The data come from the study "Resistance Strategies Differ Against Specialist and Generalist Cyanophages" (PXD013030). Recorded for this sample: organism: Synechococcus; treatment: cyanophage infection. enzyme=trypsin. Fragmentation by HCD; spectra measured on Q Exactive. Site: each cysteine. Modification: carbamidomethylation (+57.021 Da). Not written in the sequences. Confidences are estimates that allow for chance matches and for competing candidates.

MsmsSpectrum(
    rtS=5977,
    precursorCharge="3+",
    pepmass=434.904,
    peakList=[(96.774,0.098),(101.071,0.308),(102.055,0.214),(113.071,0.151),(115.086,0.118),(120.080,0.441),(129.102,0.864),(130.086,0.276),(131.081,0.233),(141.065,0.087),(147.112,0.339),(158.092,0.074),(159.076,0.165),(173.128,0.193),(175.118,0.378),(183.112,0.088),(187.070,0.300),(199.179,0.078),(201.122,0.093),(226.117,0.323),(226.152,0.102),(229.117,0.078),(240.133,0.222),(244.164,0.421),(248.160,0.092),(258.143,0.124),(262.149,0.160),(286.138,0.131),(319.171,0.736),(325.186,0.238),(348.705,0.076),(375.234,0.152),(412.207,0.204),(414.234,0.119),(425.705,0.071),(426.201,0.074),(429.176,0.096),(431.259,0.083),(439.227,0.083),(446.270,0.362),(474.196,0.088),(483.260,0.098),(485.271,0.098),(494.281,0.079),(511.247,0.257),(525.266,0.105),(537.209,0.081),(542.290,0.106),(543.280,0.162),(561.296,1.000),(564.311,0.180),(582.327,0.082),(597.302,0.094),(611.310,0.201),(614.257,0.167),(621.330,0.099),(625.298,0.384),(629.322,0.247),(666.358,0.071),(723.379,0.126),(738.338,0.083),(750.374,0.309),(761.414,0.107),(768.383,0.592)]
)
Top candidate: KEGVQSIDALSR, probability 99%
Monoisotopic mass: 1301.6939 Da
Explained intensity: 31%
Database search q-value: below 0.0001
Observed mass: 1301.690 Da
Order not shown by the fragments: K1-E2, G3-V4
Fragment annotation: y5 561.296, y1 175.118, y4 446.270, imm. Q 101.071, b6 629.322, b2-18 240.133, imm. E 102.055, b6-18 611.310, y5-18 543.280, y2 262.149, y3 375.234, int EGV 286.138, b2 258.143, b4 414.234, y7 761.414, b5 542.290, b5-17 525.266, y1-17 158.092